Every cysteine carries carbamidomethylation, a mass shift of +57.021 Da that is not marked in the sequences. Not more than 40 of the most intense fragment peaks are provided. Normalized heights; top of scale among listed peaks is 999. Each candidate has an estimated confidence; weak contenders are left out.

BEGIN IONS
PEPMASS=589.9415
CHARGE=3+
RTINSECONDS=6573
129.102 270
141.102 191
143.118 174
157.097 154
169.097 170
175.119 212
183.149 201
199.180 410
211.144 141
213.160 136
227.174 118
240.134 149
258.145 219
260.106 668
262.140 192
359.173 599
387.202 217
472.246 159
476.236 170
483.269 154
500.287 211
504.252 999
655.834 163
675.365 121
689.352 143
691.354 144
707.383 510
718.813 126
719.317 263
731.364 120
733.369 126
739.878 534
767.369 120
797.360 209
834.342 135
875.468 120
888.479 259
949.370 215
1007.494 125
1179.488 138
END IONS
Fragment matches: none
Possible peptides: unassigned

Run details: Recorded for this sample: organism: Synechococcus; treatment: cyanophage infection. Cleaved with trypsin. Mass spectrometer: Q Exactive. Fragmentation method: HCD.